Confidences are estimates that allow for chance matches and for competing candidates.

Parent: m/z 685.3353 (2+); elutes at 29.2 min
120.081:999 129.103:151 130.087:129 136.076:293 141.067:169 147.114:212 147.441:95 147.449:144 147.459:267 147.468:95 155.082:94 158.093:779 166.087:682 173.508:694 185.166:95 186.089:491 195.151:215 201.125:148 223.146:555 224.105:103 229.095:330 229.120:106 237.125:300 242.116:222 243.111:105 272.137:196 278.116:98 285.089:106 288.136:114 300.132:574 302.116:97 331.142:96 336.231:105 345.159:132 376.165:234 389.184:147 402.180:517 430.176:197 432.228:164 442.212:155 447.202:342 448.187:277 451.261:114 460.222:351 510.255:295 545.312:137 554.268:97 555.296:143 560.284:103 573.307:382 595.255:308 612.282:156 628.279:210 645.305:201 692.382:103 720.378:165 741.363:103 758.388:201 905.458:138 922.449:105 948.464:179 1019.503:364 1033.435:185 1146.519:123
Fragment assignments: 166.087 (y1 +F), 237.125 (y2 +A), 612.282 (y6), 186.089 (b2 +NA), 645.305 (b7), 758.388 (b8 +L), 905.458 (b9 +F), 1019.503 (b11 +GG), 448.187 (y5-NH3), 595.255 (y6-NH3), 628.279 (b7-NH3), 741.363 (b8-NH3), 158.093 (a2), 224.105 (int. PGS-H2O), 229.095 (int. GGN), 242.116 (int. PGS), 243.111 (int. GNA), 300.132 (int. GGNA), 376.165 (int. FGGN), 389.184 (int. PGSF), 460.222 (int. PGSFA), 573.307 (int. PGSFAL), 120.081 (Imm-F)
Rank 1: NAPGSFALFGGNAF [near certain]
Modified residues: none; Mass error: +7.1 ppm; Bond coverage: 7 of 13; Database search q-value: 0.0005; Residues the ladder does not order: N1-A2, P3-A7

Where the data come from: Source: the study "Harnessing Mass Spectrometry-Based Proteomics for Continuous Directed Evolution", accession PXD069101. Material from Saccharomyces cerevisiae was analysed. Sample details: method: nano C18 LC, Orbitrap Fusion DDA, label-free. enzyme=trypsin. Fragmentation was done with HCD.